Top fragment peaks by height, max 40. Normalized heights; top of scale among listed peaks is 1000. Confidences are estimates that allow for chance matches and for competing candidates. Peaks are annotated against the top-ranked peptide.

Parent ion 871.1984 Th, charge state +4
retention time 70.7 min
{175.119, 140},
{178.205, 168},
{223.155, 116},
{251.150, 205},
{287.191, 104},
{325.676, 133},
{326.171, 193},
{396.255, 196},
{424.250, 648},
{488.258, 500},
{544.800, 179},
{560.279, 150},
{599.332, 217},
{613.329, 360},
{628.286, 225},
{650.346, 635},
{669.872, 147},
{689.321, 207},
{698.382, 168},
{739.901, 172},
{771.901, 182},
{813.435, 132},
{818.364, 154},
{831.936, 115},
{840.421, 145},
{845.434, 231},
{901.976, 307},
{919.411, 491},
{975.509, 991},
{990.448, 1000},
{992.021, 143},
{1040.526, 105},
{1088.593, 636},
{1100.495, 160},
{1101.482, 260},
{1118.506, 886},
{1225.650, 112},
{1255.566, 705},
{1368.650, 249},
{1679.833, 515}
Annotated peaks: y(1) +R (175.119), y(4) +QQE (560.279), y(5) +E (689.321), y(6) +E (818.364), y(7) +T (919.411), y(8) +A (990.448), y(9) +Q (1118.506), y(10) +H (1255.566), y(10)(2+) (628.286), y(11) +L (1368.650), y(14) +PTL (1679.833), y(14)(2+) (840.421), b(1) +[TMT6plex]-G (287.191), b(2) +H (424.250), b(4) +PE (650.346), b(4)(2+) (325.676), b(7) +PLD (975.509), b(7)(2+) (488.258), b(8) +L (1088.593), b(8)(2+) (544.800), b(9) +H (1225.650), b(9)(2+) (613.329), b(10)(2+) +L (669.872), b(11)(2+) +G (698.382), b(12)(2+) +M[Oxidation] (771.901), b(13)(2+) +F (845.434), b(14)(2+) +L (901.976), y(9)-H2O (1100.495), y(9)-NH3 (1101.482), b(16)-H2O(2+) (992.021), a(2) (396.255), int. LH-CO (223.155), int. LH (251.150), int. PLD (326.171)
Suggested sequence: [TMT6plex]-GHPEPLDLHLGM[Oxidation]FLPTLLHQATEEQQER
Probability: 99%
Chemical formula: C151[13C]4H242N41[15N]O47S
Calculated monoisotopic mass: 3480.7663 Da
Precursor mass error: -0.5 ppm
Order not fixed by the main ion series: P3-E4, P5-D7, P15-L17, Q25-E27

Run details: The sample was prepared from Mus musculus. The sample: run type: fraction series; material: liver; genotype: Hlcs floxed; time: 24 h fasted; tmt mix: eGFP-injected control and iCre-injected Hlcs liver knockout; fraction: 7. Cleavage enzyme: trypsin. Fragment spectra were generated by HCD and measured on Orbitrap Fusion Lumos.